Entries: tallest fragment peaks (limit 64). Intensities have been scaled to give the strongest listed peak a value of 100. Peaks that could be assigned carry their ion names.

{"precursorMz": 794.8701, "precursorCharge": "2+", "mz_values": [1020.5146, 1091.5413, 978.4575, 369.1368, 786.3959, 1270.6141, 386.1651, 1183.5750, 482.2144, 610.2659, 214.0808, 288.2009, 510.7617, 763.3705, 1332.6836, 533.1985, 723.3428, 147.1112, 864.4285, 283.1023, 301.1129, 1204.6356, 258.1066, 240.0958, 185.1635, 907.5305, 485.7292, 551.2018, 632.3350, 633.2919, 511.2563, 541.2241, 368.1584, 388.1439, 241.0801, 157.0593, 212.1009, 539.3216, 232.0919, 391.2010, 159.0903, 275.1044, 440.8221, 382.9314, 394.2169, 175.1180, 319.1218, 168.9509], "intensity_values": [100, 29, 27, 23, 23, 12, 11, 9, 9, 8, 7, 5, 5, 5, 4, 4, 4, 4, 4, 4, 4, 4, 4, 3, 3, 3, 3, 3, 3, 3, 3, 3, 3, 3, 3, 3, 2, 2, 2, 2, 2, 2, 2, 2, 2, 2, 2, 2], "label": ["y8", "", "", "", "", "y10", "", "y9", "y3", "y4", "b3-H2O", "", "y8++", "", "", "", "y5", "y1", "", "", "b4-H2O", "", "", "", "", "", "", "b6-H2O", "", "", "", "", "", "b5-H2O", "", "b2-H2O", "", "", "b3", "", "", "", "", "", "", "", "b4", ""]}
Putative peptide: SSGSSYPSLLQC[Cysteinyl]LK [85%]
Modifications: cysteinylation on C12; Calculated mass: 1587.7273 Da; Precursor mass error: -1.0 ppm; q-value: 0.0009; Species: Sus scrofa; Measured neutral mass: 1587.726 Da

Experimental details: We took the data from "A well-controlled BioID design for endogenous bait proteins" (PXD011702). The specimen is from Homo sapiens. Experimental condition: strain: HCT116; material: cells; treatment: doxorubicin and biotin; dose: doxorubicin 1 µM; biotin 50 µM; time: 24 h; medium: McCoy's 5A with dialyzed FBS; extract: streptavidin enrichment of biotinylated proteins. Digested with trypsin. Mass spectrometer: Q Exactive. Where isotope peaks gave a fragment's charge, it was converted to its singly charged m/z.